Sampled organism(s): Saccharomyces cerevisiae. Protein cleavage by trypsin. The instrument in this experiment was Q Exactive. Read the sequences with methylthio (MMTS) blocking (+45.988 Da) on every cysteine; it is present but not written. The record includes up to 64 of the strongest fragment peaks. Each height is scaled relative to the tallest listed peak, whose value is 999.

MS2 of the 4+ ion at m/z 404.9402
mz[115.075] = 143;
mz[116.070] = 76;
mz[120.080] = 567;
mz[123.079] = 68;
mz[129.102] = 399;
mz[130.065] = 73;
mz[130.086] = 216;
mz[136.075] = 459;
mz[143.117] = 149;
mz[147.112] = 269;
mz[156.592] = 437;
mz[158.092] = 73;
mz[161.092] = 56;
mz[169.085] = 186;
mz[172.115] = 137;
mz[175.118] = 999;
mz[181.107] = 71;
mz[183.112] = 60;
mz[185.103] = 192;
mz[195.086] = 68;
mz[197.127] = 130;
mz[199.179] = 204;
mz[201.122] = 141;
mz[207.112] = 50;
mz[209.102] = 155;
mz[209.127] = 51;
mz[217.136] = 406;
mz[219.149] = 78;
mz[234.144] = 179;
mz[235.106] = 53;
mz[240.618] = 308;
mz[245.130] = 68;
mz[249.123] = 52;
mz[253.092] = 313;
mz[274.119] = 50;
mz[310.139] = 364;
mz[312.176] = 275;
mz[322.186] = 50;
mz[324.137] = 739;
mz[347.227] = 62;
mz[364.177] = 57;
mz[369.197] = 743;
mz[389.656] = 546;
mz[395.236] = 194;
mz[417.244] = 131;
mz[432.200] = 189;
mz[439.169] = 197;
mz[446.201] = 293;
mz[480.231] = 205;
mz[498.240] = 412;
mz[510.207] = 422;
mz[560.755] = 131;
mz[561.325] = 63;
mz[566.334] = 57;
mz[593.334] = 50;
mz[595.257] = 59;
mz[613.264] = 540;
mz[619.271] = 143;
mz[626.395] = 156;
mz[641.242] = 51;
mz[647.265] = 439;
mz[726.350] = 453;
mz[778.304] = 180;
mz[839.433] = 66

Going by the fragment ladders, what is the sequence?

Precursor record: m/z 404.9402 | charge 4+ | neutral mass 1615.732 Da.

We read the y series from the C-terminus, starting from water plus a proton (19.018):
y1 175.118: +156.100 = R
y2 312.176: +137.058 = H
y3 369.197: +57.021 = G
y4 498.240: +129.043 = E
y5 613.264: +115.024 = D
y6 726.350: +113.086 = L/I
y7 839.433: +113.083 = L/I
Going from the last y ion to the whole peptide (MH+): 777.31 = a gap (residues unknown)

The b-ion series, read from the N-terminus, with a start of 1.007 (one proton):
b2 253.092: +252.085 = tentatively D + H, order unknown
b3 439.169: +186.077 = W
b4 510.207: +71.038 = A
b5 647.265: +137.058 = H
b6 778.304: +131.039 = M

Result: <252.085>WAHMLLDEGHR, incomplete where a mass is shown. L = Leu or Ile.

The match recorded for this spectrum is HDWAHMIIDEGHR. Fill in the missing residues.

Gap 252.085 -> HD (252.086)
Calculated mass 1615.731 Da; observed 1615.732 Da.

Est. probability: 99%
Explained peaks:
- 156.592: y2++
- 158.092: y1-NH3
- 175.118: y1
- 181.107: int. AH-CO
- 185.103: y3++
- 195.086: int. GH
- 209.102: int. AH
- 217.136: int. MI-CO
- 240.618: y4-H2O++
- 245.130: int. MI
- 253.092: b2
- 312.176: y2
- 324.137: b5++
- 369.197: y3
- 389.656: b6++
- 439.169: b3
- 446.201: b7++
- 480.231: y4-H2O
- 498.240: y4
- 510.207: b4
- 595.257: y5-H2O
- 613.264: y5
- 619.271: a5
- 647.265: b5
- 726.350: y6
- 778.304: b6
- 839.433: y7